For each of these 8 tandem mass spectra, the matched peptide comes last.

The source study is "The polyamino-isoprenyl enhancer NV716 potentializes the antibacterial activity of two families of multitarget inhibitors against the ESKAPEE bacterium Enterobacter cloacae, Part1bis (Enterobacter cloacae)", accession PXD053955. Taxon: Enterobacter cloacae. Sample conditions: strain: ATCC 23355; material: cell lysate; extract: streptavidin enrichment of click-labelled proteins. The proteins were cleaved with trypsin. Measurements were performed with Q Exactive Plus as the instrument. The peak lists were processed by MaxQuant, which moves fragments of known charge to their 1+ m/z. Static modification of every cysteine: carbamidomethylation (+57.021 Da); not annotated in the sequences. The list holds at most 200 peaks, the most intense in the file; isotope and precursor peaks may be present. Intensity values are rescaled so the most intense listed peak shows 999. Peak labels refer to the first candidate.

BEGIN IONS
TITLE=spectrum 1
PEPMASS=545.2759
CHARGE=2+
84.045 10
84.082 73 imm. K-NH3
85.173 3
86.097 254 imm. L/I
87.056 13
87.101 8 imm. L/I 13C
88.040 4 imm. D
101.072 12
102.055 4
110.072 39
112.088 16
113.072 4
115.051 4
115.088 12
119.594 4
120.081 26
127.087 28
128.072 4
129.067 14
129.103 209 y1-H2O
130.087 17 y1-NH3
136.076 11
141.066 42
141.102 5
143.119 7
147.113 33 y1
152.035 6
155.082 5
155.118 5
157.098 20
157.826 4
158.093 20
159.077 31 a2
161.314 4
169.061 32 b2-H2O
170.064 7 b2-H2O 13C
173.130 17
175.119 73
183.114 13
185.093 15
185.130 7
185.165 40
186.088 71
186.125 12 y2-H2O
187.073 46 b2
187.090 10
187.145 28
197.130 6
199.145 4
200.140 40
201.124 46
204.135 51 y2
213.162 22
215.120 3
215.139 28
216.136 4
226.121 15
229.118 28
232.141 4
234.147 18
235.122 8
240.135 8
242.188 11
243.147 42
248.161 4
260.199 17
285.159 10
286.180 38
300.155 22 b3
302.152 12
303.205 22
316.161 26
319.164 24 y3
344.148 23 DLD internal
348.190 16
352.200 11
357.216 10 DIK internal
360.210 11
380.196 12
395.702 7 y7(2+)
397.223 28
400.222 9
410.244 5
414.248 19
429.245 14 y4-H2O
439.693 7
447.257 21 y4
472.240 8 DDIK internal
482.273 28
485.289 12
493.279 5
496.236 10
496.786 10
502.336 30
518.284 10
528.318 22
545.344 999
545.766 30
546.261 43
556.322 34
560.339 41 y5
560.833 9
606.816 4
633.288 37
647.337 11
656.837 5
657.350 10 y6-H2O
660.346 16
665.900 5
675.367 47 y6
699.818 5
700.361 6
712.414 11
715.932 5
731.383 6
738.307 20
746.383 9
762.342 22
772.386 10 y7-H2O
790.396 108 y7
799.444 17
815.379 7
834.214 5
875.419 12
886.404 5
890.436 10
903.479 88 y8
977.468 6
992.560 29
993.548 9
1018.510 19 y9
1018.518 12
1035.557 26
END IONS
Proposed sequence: ADLDDIKDGK (99%)

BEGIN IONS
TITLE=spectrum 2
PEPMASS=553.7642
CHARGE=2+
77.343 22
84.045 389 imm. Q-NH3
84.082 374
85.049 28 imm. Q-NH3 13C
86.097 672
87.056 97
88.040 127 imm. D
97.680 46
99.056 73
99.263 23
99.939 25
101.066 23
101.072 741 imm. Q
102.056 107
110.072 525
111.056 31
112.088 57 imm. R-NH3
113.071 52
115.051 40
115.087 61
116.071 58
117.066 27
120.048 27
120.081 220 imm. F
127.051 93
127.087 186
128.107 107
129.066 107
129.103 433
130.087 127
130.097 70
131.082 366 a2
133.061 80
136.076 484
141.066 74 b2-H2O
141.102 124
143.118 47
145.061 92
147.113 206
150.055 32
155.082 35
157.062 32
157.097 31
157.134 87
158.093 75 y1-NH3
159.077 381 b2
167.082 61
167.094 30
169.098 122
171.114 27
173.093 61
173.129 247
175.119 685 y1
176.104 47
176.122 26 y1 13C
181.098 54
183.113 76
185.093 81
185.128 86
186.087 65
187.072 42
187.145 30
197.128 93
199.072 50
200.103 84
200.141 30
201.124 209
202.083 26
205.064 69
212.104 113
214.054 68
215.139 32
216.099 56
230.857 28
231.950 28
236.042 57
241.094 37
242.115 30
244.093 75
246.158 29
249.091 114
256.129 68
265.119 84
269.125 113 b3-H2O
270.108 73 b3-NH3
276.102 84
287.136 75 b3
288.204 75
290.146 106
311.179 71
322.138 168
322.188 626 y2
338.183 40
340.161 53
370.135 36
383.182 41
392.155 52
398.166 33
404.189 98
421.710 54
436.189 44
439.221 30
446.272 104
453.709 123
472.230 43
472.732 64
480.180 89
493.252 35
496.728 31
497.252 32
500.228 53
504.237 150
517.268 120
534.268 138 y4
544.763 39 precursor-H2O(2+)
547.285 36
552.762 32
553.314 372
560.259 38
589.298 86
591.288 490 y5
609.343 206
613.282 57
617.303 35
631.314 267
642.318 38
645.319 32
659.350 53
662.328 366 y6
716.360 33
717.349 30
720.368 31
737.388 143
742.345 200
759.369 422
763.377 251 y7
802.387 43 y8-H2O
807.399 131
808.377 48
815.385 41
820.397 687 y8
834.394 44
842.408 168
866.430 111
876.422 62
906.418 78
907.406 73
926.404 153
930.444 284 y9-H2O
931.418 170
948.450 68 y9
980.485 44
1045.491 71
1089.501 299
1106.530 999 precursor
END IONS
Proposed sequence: SAQGTAGPDFR (99%)

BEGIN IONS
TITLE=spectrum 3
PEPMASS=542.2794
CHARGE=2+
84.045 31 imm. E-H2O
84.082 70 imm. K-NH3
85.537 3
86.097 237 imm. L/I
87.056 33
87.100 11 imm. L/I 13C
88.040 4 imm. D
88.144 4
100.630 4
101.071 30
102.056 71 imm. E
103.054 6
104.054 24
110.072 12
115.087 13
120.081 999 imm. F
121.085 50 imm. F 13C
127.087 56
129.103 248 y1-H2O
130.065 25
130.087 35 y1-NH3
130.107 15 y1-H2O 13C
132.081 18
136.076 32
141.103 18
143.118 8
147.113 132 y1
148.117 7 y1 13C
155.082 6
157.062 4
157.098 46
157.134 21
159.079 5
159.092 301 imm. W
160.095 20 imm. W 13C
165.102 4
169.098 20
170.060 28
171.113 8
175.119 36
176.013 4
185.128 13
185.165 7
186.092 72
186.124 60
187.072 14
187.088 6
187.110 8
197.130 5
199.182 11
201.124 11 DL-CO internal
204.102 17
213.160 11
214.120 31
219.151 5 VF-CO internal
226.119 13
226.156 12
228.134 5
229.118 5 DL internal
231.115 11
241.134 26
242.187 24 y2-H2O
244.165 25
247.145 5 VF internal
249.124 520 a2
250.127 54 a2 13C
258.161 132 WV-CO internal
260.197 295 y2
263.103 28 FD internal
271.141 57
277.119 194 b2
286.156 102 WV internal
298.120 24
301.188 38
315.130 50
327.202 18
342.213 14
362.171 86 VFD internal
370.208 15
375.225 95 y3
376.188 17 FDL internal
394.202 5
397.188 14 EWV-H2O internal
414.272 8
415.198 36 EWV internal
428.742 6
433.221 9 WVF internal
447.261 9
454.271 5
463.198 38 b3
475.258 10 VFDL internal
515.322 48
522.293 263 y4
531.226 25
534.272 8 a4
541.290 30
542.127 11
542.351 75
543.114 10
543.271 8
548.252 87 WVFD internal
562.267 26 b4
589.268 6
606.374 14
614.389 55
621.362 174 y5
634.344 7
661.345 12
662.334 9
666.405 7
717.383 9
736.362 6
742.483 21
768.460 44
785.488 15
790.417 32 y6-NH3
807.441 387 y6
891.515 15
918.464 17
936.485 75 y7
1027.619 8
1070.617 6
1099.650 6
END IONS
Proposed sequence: FEWVFDLK (99%)

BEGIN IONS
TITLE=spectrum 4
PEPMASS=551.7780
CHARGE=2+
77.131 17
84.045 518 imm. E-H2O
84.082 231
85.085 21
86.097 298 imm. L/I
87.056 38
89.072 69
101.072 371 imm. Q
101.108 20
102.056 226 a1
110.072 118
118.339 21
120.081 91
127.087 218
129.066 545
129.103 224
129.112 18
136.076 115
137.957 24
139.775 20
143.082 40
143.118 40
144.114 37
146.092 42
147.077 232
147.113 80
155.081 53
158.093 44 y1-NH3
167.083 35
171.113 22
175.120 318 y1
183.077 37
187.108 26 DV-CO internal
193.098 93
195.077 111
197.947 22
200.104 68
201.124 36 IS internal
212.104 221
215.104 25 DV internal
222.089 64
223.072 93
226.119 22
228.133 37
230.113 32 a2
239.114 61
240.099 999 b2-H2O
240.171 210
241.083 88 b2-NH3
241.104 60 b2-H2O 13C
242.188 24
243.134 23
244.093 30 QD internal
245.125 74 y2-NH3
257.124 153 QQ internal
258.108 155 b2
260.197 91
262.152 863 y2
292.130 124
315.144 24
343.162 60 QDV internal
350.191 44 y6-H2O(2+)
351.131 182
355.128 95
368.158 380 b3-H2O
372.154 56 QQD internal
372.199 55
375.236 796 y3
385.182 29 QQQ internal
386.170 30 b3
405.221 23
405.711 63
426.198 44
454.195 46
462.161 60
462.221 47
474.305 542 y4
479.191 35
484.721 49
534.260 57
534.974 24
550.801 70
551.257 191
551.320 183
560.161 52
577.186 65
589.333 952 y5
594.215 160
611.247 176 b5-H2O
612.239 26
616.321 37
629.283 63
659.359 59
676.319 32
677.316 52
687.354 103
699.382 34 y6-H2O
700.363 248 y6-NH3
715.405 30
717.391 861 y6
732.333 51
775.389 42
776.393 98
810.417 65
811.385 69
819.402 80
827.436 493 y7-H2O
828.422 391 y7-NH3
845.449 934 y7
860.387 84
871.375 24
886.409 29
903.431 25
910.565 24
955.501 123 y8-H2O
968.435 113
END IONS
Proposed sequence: EQQQDVISR (99%)

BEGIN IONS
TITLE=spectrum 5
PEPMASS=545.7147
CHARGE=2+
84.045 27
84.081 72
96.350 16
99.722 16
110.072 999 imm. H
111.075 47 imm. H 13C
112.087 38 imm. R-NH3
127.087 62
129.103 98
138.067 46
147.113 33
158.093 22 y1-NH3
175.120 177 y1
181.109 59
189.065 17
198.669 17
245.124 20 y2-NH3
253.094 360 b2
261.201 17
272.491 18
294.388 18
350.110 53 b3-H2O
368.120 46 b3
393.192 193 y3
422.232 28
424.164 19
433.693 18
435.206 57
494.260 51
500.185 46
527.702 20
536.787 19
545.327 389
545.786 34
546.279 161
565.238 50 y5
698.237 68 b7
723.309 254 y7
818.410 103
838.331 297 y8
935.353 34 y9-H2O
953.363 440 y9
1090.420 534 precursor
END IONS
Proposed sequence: HDDGTGDMSR (99%)

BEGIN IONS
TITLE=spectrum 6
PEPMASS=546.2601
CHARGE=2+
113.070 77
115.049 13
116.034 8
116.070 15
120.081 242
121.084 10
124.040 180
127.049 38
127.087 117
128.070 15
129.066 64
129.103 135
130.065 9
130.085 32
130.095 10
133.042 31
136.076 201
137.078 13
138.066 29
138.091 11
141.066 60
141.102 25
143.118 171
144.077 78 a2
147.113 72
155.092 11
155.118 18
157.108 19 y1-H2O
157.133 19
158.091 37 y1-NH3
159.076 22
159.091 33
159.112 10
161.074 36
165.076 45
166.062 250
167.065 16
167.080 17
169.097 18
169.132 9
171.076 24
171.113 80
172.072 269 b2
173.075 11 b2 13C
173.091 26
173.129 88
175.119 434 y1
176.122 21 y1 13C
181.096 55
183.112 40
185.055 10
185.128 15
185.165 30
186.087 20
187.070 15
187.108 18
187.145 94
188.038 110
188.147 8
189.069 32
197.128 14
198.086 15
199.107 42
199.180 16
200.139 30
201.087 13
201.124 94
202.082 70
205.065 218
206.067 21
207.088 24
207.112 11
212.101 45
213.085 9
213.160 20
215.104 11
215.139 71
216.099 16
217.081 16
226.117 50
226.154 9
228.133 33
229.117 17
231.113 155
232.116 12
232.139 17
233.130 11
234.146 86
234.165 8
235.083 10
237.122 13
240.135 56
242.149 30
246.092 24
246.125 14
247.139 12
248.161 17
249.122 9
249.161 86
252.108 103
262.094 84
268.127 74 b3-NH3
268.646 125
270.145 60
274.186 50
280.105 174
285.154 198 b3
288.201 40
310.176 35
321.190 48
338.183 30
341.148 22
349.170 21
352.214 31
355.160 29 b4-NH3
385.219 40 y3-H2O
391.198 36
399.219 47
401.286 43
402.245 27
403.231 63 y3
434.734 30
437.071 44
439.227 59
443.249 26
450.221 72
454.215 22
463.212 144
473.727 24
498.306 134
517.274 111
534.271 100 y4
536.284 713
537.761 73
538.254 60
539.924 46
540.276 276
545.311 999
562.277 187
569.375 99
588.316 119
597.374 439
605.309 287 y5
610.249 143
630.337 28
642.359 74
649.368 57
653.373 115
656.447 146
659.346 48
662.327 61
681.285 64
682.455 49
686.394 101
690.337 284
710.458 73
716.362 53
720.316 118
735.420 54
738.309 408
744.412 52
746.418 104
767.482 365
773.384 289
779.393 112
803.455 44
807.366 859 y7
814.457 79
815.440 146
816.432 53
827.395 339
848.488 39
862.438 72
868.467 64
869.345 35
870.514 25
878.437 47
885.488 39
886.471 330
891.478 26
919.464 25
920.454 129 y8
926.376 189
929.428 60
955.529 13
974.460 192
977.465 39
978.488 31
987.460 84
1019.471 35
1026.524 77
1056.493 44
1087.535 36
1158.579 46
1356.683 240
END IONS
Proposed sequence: NGLSDAMLDR (99%)

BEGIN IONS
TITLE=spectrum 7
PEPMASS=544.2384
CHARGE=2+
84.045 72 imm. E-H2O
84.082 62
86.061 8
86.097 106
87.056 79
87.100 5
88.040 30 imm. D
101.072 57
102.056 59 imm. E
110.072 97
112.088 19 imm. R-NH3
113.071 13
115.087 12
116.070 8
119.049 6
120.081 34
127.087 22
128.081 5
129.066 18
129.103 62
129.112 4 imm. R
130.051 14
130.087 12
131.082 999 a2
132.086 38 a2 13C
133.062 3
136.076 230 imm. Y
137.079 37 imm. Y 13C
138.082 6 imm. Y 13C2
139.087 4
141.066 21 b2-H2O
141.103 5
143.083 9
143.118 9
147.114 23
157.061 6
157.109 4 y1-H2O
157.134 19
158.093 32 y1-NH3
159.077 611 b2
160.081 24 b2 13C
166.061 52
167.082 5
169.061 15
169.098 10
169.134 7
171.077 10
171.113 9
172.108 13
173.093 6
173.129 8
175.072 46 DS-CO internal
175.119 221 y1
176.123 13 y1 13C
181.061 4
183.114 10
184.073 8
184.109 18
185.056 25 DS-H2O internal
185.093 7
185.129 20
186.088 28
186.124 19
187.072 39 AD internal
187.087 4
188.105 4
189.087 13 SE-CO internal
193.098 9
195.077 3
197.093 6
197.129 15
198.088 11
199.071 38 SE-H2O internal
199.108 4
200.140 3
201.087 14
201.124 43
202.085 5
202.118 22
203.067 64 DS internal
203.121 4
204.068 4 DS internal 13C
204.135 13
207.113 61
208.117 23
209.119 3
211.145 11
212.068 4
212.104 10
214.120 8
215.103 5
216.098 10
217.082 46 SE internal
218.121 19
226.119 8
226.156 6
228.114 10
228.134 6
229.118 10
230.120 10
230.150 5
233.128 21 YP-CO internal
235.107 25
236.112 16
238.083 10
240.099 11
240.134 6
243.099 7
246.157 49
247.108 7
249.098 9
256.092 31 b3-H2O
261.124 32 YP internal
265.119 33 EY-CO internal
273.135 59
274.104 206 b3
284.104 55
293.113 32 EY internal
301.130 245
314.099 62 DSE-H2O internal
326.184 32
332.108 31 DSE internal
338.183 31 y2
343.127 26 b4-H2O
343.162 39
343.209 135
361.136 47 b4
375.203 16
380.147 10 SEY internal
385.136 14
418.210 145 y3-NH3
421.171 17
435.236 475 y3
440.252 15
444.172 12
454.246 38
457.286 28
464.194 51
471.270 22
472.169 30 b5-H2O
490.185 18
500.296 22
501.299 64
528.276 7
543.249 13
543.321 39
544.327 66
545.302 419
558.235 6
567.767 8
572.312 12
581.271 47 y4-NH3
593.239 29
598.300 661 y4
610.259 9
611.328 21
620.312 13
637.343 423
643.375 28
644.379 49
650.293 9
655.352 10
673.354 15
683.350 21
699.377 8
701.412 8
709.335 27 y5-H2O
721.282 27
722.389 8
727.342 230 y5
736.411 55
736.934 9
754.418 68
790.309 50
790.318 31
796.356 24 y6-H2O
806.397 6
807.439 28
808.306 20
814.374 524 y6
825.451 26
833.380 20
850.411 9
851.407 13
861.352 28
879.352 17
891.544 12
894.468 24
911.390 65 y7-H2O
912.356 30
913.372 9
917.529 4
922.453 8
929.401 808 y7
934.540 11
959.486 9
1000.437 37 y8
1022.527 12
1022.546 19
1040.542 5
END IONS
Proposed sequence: SADSEYPYR (99%)

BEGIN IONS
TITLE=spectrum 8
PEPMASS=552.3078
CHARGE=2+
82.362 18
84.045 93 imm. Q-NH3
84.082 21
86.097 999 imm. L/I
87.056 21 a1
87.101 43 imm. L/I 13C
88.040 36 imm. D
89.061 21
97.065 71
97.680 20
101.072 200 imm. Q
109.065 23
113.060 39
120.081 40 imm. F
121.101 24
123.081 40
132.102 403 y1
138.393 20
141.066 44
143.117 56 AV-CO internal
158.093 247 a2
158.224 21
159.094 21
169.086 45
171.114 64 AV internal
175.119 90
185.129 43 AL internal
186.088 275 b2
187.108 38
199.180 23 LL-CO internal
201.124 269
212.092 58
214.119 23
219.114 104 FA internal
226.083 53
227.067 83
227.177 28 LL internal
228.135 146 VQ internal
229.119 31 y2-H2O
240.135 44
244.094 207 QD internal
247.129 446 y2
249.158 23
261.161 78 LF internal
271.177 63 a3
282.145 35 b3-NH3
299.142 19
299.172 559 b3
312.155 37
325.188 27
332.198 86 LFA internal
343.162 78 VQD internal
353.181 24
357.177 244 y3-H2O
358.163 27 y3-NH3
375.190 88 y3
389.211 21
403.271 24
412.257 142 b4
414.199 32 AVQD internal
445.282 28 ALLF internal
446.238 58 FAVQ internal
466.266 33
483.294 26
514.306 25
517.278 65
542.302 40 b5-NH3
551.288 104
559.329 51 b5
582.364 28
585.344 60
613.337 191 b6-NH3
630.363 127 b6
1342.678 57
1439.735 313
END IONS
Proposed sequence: NALLFAVQDI (99%)